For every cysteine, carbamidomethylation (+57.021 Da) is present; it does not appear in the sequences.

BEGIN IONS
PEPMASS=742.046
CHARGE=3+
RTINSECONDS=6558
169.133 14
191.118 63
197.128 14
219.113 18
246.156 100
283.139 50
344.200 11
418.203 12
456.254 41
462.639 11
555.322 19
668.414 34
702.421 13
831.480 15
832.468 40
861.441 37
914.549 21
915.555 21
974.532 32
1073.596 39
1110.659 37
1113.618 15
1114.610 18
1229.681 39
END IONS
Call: AFQEGVDFTGVVLSKLDGDAR (good, 90%)
Molecular formula: C98H154N26O33
Theoretical neutral mass: 2223.1172 Da
Intensity explained: 48%
Cleavages seen: 7 of 20
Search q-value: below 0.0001
Protein: Signal recognition particle protein (ffh, A0AAD3ZZP9)
Location: 239-259
Order not shown by the fragments: A1-F2, Q3-T9, G10-V11, S14-D17, G18-D19, A20-R21
Peak annotations:
246.16: y_2
418.20: y_4
861.44: y_8
974.53: y_9
1073.60: y_10
1229.68: y_12
219.11: b_2
191.12: a_2
Looks chimeric with: HGPIALIEPGQPVFVLVPSPR (3+), giving y_4 456.25, y_5 555.32, y_8 914.55, y_10 1110.66

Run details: Sample from Microbacterium sp. Proteins were proteolysed with trypsin. Measured on Q Exactive HF.